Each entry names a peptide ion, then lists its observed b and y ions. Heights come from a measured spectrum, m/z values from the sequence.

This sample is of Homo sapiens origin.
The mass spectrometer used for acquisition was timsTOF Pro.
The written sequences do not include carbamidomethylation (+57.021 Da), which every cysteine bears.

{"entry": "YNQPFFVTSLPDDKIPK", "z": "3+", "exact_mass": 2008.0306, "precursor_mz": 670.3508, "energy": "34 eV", "mz": [244.1656,278.1135,406.1721,406.7292,463.2713,485.3446,503.2249,557.3112,600.3715,606.8453,650.2933,680.3796,715.3985,797.3617,802.4401,812.4512,896.4301,923.4909,925.5353,1012.5673,1113.6150,1212.6835], "intensity": [57.9,59.5,56.2,84.3,20.7,43.8,67.8,91.7,71.1,52.1,38.0,24.8,34.7,38.8,100.0,85.9,58.7,89.3,29.8,39.7,49.6,35.5], "label": ["y2","b2","b3","y7 2+","y8 2+","y4","b4","y10 2+","y5","y11 2+","b5","y12 2+","y6","b6","y14 2+","y7","b7","y16 2+","y8","y9","y10","y11"]}

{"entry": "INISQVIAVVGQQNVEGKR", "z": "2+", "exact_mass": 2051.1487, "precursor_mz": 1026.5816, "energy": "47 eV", "mz": [228.1343,341.2183,360.2354,428.2504,489.2780,556.3090,588.3464,655.3774,702.3893,768.4614,830.4479,839.4985,938.5670,958.5065,1015.5280,1037.6354,1094.6569,1114.5963,1213.6648,1284.7019,1397.7859,1496.8544,1692.9279], "intensity": [54.6,16.3,47.5,56.7,59.6,47.5,66.0,100.0,68.1,52.5,28.4,44.0,37.6,7.8,49.6,45.4,24.8,31.9,17.0,17.7,15.6,17.7,26.2], "label": ["b2","b3","y3","b4","y4","b5","y5","b6","y6","b7","y7","b8","b9","y8","y9","b10","b11","y10","y11","y12","y13","y14","b16"]}

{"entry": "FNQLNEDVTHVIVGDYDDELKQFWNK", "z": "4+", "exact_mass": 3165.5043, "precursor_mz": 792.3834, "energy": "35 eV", "mz": [261.1557,262.1186,390.1772,425.7321,447.2350,482.2742,503.2613,546.7955,594.3035,599.7780,604.3090,617.3042,649.3122,661.8224,722.3621,743.3541,746.3468,829.3783,841.4127,850.4570,861.3737,878.9125,935.4545,963.5411,984.9887,1053.5182,1092.5836,1102.4926,1104.0420,1153.5762,1207.6106,1211.0897,1322.6376,1332.6324,1389.1744], "intensity": [51.2,72.8,54.4,79.2,80.8,60.8,34.4,62.4,31.2,40.8,38.4,19.2,64.0,100.0,71.2,37.6,68.0,28.8,31.2,35.2,49.6,24.8,73.6,32.0,55.2,64.8,36.0,30.4,34.4,29.6,52.8,32.0,17.6,52.0,71.2], "label": ["y2","b2","b3","y6 2+","y3","y7 2+","b4","y8 2+","y4","b10 2+","y9 2+","b5","b11 2+","y10 2+","y5","y11 2+","b6","y13 2+","b15 2+","y6","b7","y14 2+","y15 2+","y7","y16 2+","y17 2+","y8","b19 2+","y18 2+","y19 2+","y9","y20 2+","y10","y22 2+","y23 2+"]}

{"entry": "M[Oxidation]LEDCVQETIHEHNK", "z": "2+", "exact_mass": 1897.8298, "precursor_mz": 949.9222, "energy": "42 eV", "mz": [390.1693,398.2146,505.1963,665.2269,878.4479,1007.4905,1135.5491,1234.6174,1509.6750], "intensity": [26.5,90.4,95.2,100.0,36.1,44.6,12.0,57.8,27.7], "label": ["b3","y3","b4","b5","y7","y8","y9","y10","y12"]}